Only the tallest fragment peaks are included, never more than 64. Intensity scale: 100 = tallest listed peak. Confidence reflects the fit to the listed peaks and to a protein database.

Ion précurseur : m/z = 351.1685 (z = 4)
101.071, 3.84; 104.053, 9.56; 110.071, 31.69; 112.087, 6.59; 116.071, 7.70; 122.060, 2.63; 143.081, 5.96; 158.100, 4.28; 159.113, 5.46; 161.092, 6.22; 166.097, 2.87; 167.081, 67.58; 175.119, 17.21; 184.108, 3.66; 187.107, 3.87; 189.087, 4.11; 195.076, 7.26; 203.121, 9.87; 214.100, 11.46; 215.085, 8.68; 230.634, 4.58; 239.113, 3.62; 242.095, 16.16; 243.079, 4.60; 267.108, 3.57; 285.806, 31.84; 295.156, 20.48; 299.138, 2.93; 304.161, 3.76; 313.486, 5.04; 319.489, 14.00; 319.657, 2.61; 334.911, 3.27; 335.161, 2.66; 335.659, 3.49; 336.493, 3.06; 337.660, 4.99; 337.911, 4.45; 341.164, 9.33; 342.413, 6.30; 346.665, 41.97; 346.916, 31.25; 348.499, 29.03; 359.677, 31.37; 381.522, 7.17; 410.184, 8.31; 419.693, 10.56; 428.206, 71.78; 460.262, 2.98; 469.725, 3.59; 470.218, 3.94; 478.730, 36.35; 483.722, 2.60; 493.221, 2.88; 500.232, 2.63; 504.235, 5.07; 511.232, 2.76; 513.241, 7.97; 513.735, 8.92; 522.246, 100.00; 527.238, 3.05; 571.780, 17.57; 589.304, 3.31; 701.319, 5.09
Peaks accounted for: 101.071 -> a1+; 104.053 -> immonium M; 110.071 -> immonium H; 112.087 -> immonium R-NH3; 159.113 -> internal VS-CO; 161.092 -> internal ST-CO; 175.119 -> y1+; 187.107 -> internal VS; 189.087 -> internal ST; 230.634 -> y3++; 239.113 -> internal TH; 242.095 -> b2-H2O+; 243.079 -> b2-NH3+; 267.108 -> internal HE; 285.806 -> y6+++; 295.156 -> y4++; 304.161 -> y2+; 319.489 -> y7+++; 341.164 -> b3-H2O+; 346.665 -> prec-H2O++++; 346.916 -> prec-NH3++++; 348.499 -> y8+++; 359.677 -> y5++; 381.522 -> y9+++; 419.693 -> y6-NH3++; 428.206 -> y6++; 460.262 -> y3+; 469.725 -> y7-H2O++; 470.218 -> y7-NH3++; 478.730 -> y7++; 513.241 -> y8-H2O++; 513.735 -> y8-NH3++; 522.246 -> y8++; 571.780 -> y9++; 589.304 -> y4+; 701.319 -> y5-NH3+
Rank 1: QMVSTHEERER
Reliability: secure, 99%
PTMs: none
Chemical formula: C55H92N20O21S
Matched intensity: 76%
From protein: CWF19-like protein 2 (CWF19L2, Q2TBE0)
Residues: 577-587
Taxon: Homo sapiens
Precursor neutral mass: 1400.645 Da
Residues the ladder does not order: Q1-M2

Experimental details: The sample comes from Homo sapiens. The sample: strain: HEK293T; material: cells. The peptides come from proteins digested with trypsin. Fragmentation mode: HCD.